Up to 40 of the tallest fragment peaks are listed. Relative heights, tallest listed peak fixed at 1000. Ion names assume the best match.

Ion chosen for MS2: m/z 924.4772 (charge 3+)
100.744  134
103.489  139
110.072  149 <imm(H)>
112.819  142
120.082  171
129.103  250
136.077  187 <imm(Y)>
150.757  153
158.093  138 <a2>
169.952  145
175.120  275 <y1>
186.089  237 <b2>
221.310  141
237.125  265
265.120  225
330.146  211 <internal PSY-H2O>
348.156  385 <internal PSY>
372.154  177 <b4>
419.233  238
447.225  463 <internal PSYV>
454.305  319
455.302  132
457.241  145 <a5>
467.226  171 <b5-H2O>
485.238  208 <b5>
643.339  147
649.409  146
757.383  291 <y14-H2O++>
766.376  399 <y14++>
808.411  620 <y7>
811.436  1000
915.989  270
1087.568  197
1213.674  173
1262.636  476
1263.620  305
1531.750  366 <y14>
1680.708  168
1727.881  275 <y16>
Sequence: NAEGLLPSYVPVPATPLEDPENHGVR (strong)
Calculated mass: 2770.3926 Da
Explained intensity: 47%
Bond coverage: 7 of 25
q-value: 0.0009
From protein: Mitochondrial MYO2 receptor-related protein 1 (MMR1, Q06324)
Location: 185-210
Protein's organism: Saccharomyces cerevisiae

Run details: Species sampled: Saccharomyces cerevisiae. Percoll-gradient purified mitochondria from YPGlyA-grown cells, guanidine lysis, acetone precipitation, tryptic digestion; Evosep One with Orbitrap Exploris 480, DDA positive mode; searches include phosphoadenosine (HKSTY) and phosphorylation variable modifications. Peptides were produced with trypsin as the protease. The data were collected using HCD fragmentation.